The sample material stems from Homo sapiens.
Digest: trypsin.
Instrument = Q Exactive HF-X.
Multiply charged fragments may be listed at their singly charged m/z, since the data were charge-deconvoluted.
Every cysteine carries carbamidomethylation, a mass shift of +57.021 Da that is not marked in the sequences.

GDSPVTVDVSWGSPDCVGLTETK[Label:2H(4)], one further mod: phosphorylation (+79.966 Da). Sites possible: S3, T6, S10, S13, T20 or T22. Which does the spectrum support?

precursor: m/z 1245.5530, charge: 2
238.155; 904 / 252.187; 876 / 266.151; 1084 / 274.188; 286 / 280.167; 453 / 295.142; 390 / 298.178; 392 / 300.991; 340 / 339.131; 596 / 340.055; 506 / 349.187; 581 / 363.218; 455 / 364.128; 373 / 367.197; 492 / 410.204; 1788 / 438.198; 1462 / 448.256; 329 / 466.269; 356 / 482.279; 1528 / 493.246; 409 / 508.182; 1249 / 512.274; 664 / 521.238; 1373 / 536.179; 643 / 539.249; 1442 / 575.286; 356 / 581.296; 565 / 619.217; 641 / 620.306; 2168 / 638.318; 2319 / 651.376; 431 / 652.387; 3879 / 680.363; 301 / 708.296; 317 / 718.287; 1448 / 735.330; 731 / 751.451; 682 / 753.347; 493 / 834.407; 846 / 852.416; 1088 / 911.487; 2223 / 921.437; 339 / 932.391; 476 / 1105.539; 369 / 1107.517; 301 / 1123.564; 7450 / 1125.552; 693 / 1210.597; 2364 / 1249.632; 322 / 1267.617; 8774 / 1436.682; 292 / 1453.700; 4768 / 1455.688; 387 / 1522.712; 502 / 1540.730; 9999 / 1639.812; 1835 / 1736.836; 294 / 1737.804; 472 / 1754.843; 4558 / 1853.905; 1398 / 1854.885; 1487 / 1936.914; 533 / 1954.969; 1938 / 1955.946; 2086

Modification site S3, peptide GDS[Phospho]PVTVDVSWGSPDCVGLTETK[Label:2H(4)]. For b3 at 340.055, b5 at 536.179 and y18 at 1954.969, S3 gives a match and placement on T6 gives none. Compatible with y14 at 1540.730, y16 at 1754.843 and y18 at 1954.969: S3. Not compatible: S10. Take y12 at 1267.617, y13 at 1453.700 and y14 at 1540.730: this evidence fits S3 and not S13.

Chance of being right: 0.99
Fragment annotation:
- 252.187: y2
- 280.167: PVT-H2O internal
- 298.178: PVT internal
- 339.131: b4-H3PO4
- 340.055: b3
- 363.218: y3-H2O
- 364.128: S[Phospho]PV internal
- 438.198: b5-H3PO4
- 482.279: y4
- 508.182: a5
- 512.274: PVTVD internal
- 536.179: b5
- 539.249: b6-H3PO4
- 619.217: b6-H2O
- 638.318: b7-H3PO4
- 652.387: y6
- 718.287: b7-H2O
- 751.451: y7
- 753.347: b8-H3PO4
- 852.416: b9-H3PO4
- 911.487: y8
- 932.391: b9-H2O
- 1123.564: y10
- 1210.597: y11
- 1267.617: y12
- 1436.682: y13-NH3
- 1453.700: y13
- 1522.712: y14-H2O
- 1540.730: y14
- 1639.812: y15
- 1736.836: y16-H2O
- 1737.804: y16-NH3
- 1754.843: y16
- 1853.905: y17
- 1936.914: y18-H2O
- 1954.969: y18